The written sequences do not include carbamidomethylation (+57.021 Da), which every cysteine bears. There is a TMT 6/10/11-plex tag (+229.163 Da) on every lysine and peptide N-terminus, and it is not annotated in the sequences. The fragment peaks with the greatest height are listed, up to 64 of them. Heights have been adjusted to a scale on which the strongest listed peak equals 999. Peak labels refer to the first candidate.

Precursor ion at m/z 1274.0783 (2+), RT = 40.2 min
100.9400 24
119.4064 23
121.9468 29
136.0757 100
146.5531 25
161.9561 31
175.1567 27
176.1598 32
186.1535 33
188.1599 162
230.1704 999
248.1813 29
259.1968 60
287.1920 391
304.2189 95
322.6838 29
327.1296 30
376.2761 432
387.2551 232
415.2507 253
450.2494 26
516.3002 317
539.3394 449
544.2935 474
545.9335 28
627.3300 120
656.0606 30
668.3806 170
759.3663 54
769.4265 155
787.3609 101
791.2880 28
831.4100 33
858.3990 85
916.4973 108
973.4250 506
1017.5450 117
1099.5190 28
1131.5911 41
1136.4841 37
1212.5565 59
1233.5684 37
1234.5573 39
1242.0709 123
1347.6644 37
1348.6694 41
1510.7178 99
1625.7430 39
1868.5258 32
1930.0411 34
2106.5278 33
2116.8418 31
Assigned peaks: {"y1 +K": 376.2761, "y2 +Y": 539.3394, "y3 +E": 668.3806, "y4 +T": 769.4265, "y5 +F": 916.4973, "y6 +T": 1017.5450, "y7 +N": 1131.5911, "y9 +SE": 1347.6644, "y10 +Y": 1510.7178, "y11 +D": 1625.7430, "b1 +G": 287.1920, "b2 +Q": 415.2507, "b3 +E": 544.2935, "b4-CH4SO": 627.3300, "b5-CH4SO": 787.3609, "b6-CH4SO": 858.3990, "b7-CH4SO": 973.4250, "b8-CH4SO": 1136.4841, "a1": 259.1968, "a2": 387.2551, "a3": 516.3002, "prec-CH4SO 2+": 1242.0709, "imm Y": 136.0757, "intact tag": 230.1704, "y9 isotope": 1348.6694}
Sequence: GQEM(ox)CADYSENTFTEYK, 99%
Mods: oxidation on M4
Chemical formula: C103[13C]8H165N23[15N]2O39S2
Monoisotopic mass: 2546.1347 Da
Matched intensity: 84%
Bonds covered: 13 of 16
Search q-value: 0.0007
Source protein: Vitamin D-binding protein (Gc, P21614)
Observed mass: 2546.142 Da
Residues the ladder does not order: M4-A6, S9-E10

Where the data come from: The biological source of the sample is Mus musculus. Experimental condition: strain: C57BL/6 background; material: tibialis anterior muscle; health: mixed: healthy and Duchenne muscular dystrophy models; time: 80 weeks of age; multiplexed genotypes: wild type, mdx, mdx52 (3 mice each); fraction: IEF fraction 17. Peptides were produced with trypsin as the protease. Fragmentation: HCD; instrument: Q Exactive.